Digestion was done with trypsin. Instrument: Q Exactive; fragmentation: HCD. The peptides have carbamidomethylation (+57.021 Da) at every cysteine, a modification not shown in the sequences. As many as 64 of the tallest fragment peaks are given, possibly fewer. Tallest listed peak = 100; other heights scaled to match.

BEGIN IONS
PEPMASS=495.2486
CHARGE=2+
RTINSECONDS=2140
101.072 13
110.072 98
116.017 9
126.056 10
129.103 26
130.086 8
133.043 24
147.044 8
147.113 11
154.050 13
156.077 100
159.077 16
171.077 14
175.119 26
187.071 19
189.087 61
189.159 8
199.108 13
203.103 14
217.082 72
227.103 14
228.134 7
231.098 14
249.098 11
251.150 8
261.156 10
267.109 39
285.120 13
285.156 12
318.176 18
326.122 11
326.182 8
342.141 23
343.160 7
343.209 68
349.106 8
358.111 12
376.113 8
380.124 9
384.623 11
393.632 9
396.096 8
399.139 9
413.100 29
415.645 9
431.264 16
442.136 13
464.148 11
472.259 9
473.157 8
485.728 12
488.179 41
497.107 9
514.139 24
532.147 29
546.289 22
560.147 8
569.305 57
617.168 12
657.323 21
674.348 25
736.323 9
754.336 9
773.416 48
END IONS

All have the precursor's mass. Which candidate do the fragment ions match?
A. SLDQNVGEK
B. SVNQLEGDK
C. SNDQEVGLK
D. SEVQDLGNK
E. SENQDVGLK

SEVQDLGNK, option D.

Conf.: firm, 99%
Marked peaks: 101.072 is Q immonium | 129.103 is y1-18 | 130.086 is y1-17 | 147.113 is y1 | 189.087 is a2 | 217.082 is b2 | 261.156 is y2 | 285.156 is internal LGN | 318.176 is y3 | 343.160 is internal VQD | 431.264 is y4 | 546.289 is y5 | 657.323 is y6-17 | 674.348 is y6 | 773.416 is y7